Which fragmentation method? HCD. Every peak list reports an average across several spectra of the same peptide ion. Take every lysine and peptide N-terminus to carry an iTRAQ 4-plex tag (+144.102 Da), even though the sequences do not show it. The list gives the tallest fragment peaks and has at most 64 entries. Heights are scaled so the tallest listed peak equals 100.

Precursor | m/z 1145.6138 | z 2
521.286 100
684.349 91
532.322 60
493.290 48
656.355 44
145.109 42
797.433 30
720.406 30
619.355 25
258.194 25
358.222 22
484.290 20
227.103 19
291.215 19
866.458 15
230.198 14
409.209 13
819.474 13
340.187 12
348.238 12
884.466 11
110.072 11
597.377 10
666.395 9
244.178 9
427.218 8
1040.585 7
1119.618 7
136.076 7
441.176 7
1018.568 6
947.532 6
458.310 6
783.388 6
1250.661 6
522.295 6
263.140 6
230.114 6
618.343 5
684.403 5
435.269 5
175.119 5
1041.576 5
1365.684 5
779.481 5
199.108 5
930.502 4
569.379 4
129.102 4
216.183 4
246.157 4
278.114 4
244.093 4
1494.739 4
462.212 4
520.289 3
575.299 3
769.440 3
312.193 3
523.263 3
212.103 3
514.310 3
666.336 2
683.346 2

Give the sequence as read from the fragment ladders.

The precursor has m/z 1145.6138 and charge 2+, which gives a neutral mass of 2289.213 Da.

y series read C-terminus first; origin at water plus a proton (19.018):
y1 291.215: +272.197 = K(+144.10)
y2 348.238: +57.023 = G
y3 435.269: +87.031 = S
y4 532.322: +97.053 = P
y5 619.355: +87.033 = S
y6 720.406: +101.051 = T
y7 819.474: +99.068 = V
y8 947.532: +128.058 = Q
y9 1018.568: +71.036 = A
y10 1119.618: +101.050 = T
y11 1250.661: +131.043 = M
y12 1365.684: +115.023 = D
MH+ minus the last y ion: 924.54 = a stretch that the mass alone does not identify

Reading from the N-terminal end, the b series starts at a proton (1.007):
b1 258.194: +257.187 = L/I with the terminal +144.10
b3 484.290: +226.096 = a gap consistent with E + P
b4 597.377: +113.087 = L/I
b5 684.403: +87.026 = S
b? 1040.585: +356.182 = a stretch that the mass alone does not identify

Across the two ladders, b 684.403 to the complement of y 1365.684: 241.14 = a gap consistent with L/I + Q

These steps get as far as L<226.096>LS<241.14>DMTAQVTSPSGK, leaving the gaps open. I and L are not distinguished.

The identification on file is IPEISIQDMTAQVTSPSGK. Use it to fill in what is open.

PE weighs 226.095, for the gap of 226.096.
IQ weighs 241.143, for the gap of 241.14.
Peptide mass: 2289.213 Da (calculated).

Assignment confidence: 99%
Peaks accounted for: 291.22: y1; 348.24: y2; 435.27: y3; 532.32: y4; 619.36: y5; 720.41: y6; 819.47: y7; 947.53: y8; 1018.57: y9; 1119.62: y10; 1250.66: y11; 1365.68: y12; 683.35: y12++; 258.19: b1; 484.29: b3; 597.38: b4; 684.40: b5; 1040.59: b8; 514.31: y4-H2O; 930.50: y8-NH3; 666.40: b5-H2O; 779.48: b6-H2O; 230.20: a1; 569.38: a4; 340.19: int. PEI; 427.22: int. PEIS; 145.11: whole tag; 1041.58: b8 isotope